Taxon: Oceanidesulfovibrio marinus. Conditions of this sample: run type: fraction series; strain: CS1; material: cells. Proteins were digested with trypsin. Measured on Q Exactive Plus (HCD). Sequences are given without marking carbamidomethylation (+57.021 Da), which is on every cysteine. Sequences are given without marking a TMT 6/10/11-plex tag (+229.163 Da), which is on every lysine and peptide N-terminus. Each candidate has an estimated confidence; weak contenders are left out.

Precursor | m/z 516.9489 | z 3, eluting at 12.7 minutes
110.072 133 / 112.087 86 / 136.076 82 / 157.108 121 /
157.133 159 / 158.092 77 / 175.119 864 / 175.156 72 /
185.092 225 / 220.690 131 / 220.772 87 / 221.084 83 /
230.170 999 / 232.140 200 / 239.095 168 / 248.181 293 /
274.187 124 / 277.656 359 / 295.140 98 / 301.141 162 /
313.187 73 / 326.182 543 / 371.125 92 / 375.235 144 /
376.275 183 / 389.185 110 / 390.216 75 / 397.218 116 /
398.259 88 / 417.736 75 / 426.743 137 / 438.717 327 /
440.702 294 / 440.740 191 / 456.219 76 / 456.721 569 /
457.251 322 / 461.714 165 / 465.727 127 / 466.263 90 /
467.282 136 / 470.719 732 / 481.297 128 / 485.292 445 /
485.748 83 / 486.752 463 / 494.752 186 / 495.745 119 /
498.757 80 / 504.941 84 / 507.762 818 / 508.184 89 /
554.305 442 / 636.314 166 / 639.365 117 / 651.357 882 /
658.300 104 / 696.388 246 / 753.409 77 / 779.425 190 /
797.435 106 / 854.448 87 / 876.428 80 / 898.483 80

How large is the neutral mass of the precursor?
1547.825 Da; that is (m/z − 1.00728) times 3.

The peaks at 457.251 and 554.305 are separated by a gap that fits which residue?
Difference 97.054, in line with proline (P) (residue mass 97.053).

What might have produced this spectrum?
PASPGGTTPPPGQR, near certain

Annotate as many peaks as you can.
immonium R-NH3 112.09, y1-H2O+ 157.11, y1-NH3+ 158.09, y1+ 175.12, intact tag 230.17, y5++ 277.66, y6++ 326.18, b2+ 398.26, y4+ 457.25, b3-H2O+ 467.28, b3+ 485.29, y5+ 554.31, b5+ 639.37, y6+ 651.36, b6+ 696.39, b7-H2O+ 779.43, b7+ 797.44, b8+ 898.48

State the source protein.
Translation initiation factor IF-2 (infB, A0A6P1ZGM7), residues 299 to 312.

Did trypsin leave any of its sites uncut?
Missed sites: 0.

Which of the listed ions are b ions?
b2, b3, b5, b6, b7 and b8.